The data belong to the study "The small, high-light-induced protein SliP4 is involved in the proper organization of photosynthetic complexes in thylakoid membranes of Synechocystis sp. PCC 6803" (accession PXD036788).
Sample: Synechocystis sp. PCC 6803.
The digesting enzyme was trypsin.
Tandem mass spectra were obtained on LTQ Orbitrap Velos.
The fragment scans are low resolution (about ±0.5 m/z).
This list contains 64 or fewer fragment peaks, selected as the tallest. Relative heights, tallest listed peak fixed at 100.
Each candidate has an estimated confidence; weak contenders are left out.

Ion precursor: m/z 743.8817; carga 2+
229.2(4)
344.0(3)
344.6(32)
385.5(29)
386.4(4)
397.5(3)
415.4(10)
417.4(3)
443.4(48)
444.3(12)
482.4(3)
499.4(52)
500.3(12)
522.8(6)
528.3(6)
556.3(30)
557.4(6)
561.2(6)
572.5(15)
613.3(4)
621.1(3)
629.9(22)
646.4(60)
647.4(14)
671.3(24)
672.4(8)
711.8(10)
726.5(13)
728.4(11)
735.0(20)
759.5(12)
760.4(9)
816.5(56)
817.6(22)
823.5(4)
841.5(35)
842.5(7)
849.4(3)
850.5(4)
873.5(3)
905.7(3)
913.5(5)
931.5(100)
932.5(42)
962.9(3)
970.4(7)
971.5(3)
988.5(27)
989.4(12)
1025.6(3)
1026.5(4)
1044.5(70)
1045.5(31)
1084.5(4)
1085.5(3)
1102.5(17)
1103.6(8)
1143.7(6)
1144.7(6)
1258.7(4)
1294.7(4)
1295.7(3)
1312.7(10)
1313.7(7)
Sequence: DLDVLN[Deamidated]GLM[Oxidation]NPIR
How sure: 99%
PTMs: deamidation on N6 and oxidation on M9; Molecular formula: C63H107N17O22S; Precursor error: -0.6 ppm; Matched intensity: 85%; Backbone bonds with an ion: 10 of 12; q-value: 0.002
Ions assigned: 931.5 = y8+ | 1044.5 = y9+ | 646.4 = y5+ | 816.5 = y7+ | 499.4 = y4+ | 443.4 = b4+ | 932.5 = y8+ iso1 | 841.5 = b8+ | 1045.5 = y9+ iso1 | 556.3 = b5+ | 988.5 = b9+ | 671.3 = b6+ | 629.9 = y11++ | 817.6 = y7+ iso1 | 735.0 = prec-H2O++ | 1102.5 = b10+ | 572.5 = y10++ | 647.4 = y5+ iso1 | 989.4 = b9+ iso1 | 500.3 = y4+ iso1 | 444.3 = b4+ iso1 | 759.5 = y6+ | 728.4 = b7+ | 415.4 = a4+ | 1312.7 = b12+ | 672.4 = b6+ iso1 | 1103.6 = b10+ iso1 | 1313.7 = b12+ iso1 | 970.4 = b9-H2O+ | 842.5 = b8+ iso1 | 528.3 = a5+ | 557.4 = b5+ iso1 | 1143.7 = y10+ | 522.8 = y9++ | 913.5 = y8-H2O+ | 823.5 = b8-H2O+ | 1294.7 = b12-H2O+ | 1026.5 = y9-H2O+ | 229.2 = b2+ | 1084.5 = b10-H2O+ | 1258.7 = y11+ | 482.4 = y4-NH3+